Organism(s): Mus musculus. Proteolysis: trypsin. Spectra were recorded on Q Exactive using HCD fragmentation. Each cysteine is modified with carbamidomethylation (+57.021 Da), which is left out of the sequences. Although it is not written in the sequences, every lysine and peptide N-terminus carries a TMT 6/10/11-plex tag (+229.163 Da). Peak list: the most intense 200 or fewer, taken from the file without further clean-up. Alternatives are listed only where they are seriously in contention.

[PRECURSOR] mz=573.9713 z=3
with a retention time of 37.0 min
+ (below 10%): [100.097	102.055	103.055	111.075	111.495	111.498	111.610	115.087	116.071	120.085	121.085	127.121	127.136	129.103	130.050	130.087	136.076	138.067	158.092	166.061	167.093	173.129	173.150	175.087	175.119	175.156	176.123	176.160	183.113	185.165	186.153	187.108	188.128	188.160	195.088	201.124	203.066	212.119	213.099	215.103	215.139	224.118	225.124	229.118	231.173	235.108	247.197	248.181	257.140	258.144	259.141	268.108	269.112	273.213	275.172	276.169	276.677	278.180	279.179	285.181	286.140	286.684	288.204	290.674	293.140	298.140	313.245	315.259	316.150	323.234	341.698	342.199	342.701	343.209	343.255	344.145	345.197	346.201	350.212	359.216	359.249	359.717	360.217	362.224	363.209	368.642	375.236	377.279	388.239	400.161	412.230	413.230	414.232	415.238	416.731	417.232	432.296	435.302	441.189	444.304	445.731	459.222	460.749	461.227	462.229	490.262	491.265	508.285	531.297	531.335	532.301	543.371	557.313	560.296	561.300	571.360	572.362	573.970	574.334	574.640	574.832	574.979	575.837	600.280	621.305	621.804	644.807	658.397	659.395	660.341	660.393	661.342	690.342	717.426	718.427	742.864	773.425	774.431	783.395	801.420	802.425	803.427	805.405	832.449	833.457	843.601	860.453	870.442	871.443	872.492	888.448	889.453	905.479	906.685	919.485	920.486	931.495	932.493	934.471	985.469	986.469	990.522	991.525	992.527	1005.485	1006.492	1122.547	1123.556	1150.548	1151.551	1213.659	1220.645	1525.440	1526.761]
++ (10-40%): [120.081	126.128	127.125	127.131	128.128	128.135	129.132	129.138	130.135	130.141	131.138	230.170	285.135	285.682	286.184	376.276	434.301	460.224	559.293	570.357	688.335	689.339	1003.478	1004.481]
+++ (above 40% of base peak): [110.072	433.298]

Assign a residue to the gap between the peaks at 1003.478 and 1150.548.
Gap of 147.070 observed, consistent with residue mass 147.068 for phenylalanine (F).

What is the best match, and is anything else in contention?
DDVELSDFHGK
Posterior probability: 0.99

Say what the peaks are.
- 102.055: immonium E
- 110.072: immonium H
- 111.075: immonium H isotope
- 120.081: immonium F
- 121.085: immonium F isotope
- 126.128: tag reporter
- 127.121: tag reporter
- 127.125: tag reporter
- 127.131: tag reporter
- 127.136: tag reporter
- 128.128: tag reporter
- 128.135: tag reporter
- 129.132: tag reporter
- 129.138: tag reporter
- 130.135: tag reporter
- 130.141: tag reporter
- 131.138: tag reporter
- 167.093: internal-HG-CO
- 173.129: internal-LS-CO
- 183.113: internal-LS-H2O
- 187.108: internal-DV-CO
- 195.088: internal-HG
- 201.124: internal-LS
- 203.066: internal-SD
- 215.103: internal-DV
- 229.118: internal-VE
- 230.170: intact tag
- 231.173: intact tag isotope
- 257.140: internal-FH-CO
- 258.144: internal-FH-CO isotope
- 285.135: internal-FH
- 285.682: y3^2+
- 286.140: internal-FH isotope
- 286.184: y3^2+ isotope
- 286.684: y3^2+ 2nd isotope
- 298.140: internal-LSD-H2O
- 316.150: internal-LSD
- 344.145: internal-DVE
- 345.197: b1
- 346.201: b1 isotope
- 359.216: y4^2+
- 359.249: y1-NH3
- 359.717: y4^2+ isotope
- 360.217: y4^2+ 2nd isotope
- 376.276: y1
- 377.279: y1 isotope
- 400.161: internal-DFH
- 416.731: y5^2+
- 433.298: y2
- 434.301: y2 isotope
- 435.302: y2 2nd isotope
- 460.224: b2
- 461.227: b2 isotope
- 462.229: b2 2nd isotope
- 531.297: a3
- 532.301: a3 isotope
- 559.293: b3
- 560.296: b3 isotope
- 561.300: b3 2nd isotope
- 570.357: y3
- 571.360: y3 isotope
- 572.362: y3 2nd isotope
- 573.970: parent^3+
- 660.341: a4
- 661.342: a4 isotope
- 688.335: b4
- 689.339: b4 isotope
- 690.342: b4 2nd isotope
- 717.426: y4
- 718.427: y4 isotope
- 801.420: b5
- 802.425: b5 isotope
- 803.427: b5 2nd isotope
- 832.449: y5
- 833.457: y5 isotope
- 860.453: parent^2+
- 870.442: b6-H2O
- 871.443: b6-H2O isotope
- 888.448: b6
- 889.453: b6 isotope
- 919.485: y6
- 920.486: y6 isotope
- 985.469: b7-H2O
- 986.469: b7-H2O isotope
- 1003.478: b7
- 1004.481: b7 isotope
- 1005.485: b7 2nd isotope
- 1006.492: b7 3rd isotope
- 1122.547: a8
- 1123.556: a8 isotope
- 1150.548: b8
- 1151.551: b8 isotope
Apparently also in the isolation window: ITVDDVTR, 2+, precursor 574.33. Ions: y1 175.119, y2 276.169, y3 375.236, b2 444.304, y4 490.262, b3 543.371, b4 658.397, b5 773.425, y7 805.405, b6 872.492